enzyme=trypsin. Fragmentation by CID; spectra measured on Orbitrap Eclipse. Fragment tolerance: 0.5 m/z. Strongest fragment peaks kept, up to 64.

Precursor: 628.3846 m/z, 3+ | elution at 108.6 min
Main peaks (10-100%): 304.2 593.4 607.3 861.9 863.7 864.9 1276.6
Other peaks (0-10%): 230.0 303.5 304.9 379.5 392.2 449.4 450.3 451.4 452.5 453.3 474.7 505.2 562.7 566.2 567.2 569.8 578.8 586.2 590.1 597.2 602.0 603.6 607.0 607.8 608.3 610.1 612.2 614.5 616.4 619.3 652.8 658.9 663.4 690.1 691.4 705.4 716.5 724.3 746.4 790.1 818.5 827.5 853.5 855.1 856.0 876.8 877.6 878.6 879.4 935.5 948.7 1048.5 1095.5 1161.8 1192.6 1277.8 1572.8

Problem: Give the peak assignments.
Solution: y(2)²⁺ at 304.2; b(2) at 505.2; y(7)²⁺ at 597.2; y(2) at 607.3; a(3) at 663.4; y(8)²⁺ at 690.1; b(3) at 691.4; y(3)-NH3 at 705.4; y(9)²⁺ at 746.4; b(9)²⁺ at 855.1; b(5) at 935.5; y(7) at 1192.6; b(8) at 1276.6; b(8) isotope at 1277.8

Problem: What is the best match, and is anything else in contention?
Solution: [+304.2071]-SLWPFLIDK[+304.2071]R
Reliability: secure, 99%

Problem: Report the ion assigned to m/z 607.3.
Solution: The ion observed at m/z 607.3 is y(2). It represents the last 2 residues (KR), charge 1+.

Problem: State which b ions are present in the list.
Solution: b2, b3, b5, b8 and b9.

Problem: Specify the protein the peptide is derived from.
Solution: Methionine adenosyltransferase 2 subunit beta (Mat2b, Q99LB6), residues 318 to 327.